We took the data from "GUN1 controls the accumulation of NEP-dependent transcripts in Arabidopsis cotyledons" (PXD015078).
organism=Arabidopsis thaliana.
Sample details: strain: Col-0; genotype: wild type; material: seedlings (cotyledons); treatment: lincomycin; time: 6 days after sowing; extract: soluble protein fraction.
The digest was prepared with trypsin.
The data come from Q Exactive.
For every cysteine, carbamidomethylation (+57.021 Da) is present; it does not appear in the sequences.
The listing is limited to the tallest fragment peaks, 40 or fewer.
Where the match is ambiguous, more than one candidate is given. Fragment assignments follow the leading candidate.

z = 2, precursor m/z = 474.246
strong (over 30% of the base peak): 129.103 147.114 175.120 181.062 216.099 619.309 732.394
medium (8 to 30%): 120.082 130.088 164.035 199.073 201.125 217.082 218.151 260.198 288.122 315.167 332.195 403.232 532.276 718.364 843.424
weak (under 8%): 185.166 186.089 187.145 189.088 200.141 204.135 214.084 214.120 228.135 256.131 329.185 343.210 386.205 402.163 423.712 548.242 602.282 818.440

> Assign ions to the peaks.
147.114: y1 +K, 218.151: y2 +A, 332.195: y3 +N, 403.232: y4 +A, 532.276: y5 +E, 619.309: y6 +S, 732.394: y7 +I, 216.099: b2 +SQ, 329.185: b3 +I, 129.103: y1-H2O, 130.088: y1-NH3, 200.141: y2-H2O, 201.125: y2-NH3, 315.167: y3-NH3, 386.205: y4-NH3, 602.282: y6-NH3, 843.424: y8-NH3, 199.073: b2-NH3, 186.089: internal AN, 189.088: internal SE-CO, 217.082: internal SE, 288.122: internal SEA, 402.163: internal SEAN

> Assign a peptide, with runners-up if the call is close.
  SQISEANAK: 99%

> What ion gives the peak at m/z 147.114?
m/z 147.114 is labelled y1, which refers to the last residue (K), charge 1+.

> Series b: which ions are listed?
b2 and b3.

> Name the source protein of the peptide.
Endoribonuclease YBEY, chloroplastic (YBEY, Q8L5Z4), residues 328 to 336 (not unique: other genes encoding it, 3).